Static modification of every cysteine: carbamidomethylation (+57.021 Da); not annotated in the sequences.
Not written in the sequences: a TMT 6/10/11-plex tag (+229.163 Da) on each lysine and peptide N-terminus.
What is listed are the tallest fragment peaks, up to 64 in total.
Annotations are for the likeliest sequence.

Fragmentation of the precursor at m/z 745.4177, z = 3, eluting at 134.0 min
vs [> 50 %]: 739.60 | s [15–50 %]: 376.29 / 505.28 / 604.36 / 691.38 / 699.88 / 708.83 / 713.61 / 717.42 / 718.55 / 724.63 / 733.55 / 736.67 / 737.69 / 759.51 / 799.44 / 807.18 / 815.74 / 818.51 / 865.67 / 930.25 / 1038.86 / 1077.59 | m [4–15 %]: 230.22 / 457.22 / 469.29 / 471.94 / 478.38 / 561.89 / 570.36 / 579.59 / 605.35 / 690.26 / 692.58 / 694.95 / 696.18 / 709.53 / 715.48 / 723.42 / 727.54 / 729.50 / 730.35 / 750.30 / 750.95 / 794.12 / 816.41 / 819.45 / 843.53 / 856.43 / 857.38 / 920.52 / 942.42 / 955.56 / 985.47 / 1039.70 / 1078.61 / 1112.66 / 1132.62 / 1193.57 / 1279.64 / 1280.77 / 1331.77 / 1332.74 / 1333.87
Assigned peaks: 376.29 y1+ +K; 505.28 y2+ +E; 604.36 y3+ +V; 717.42 y4+ +L; 818.51 y5+ +T; 955.56 y6+ +H; 478.38 y6++; 579.59 y8++ +TT; 1077.59 b8+; 1279.64 b10+ +TT; 708.83 b11++ +H; 759.51 b12++ +T; 816.41 b13++ +L; 865.67 b14++ +V; 930.25 b15++ +E; 699.88 b11-H2O++; 807.18 b13-H2O++; 856.43 b14-H2O++; 739.60 prec-H2O+++; 605.35 y3+ 13C; 718.55 y4+ 13C; 819.45 y5+ 13C; 1078.61 b8+ 13C; 1280.77 b10+ 13C
Peptide: AVLQTYGDTTHTLVEK (confidence 90%)
Mods: only the fixed ones
Theoretical neutral mass: 2233.2360 Da
Precursor mass error: -2.1 ppm
Share of listed intensity explained: 52%
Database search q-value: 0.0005
Taxon: Rattus norvegicus
Precursor neutral mass: 2233.231 Da
Specificity: one end was not made by the enzyme
Order not fixed by the main ion series: A1-D8

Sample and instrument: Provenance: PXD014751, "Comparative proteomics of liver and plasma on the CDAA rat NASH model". organism=Rattus norvegicus. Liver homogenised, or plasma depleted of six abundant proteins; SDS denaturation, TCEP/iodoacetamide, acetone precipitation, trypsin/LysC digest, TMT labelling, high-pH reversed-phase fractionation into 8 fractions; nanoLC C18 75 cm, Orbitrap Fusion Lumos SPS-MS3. Recorded for this sample: strain: Han Wistar (RjHan:WI); time: 12 weeks on diet; diet: CDAA and CSAA animals mixed in one TMT plex. The proteins underwent trypsin digestion. Instrument: Orbitrap Fusion Lumos; fragmentation: CID. MS2 resolution: low (0.5 m/z tolerance).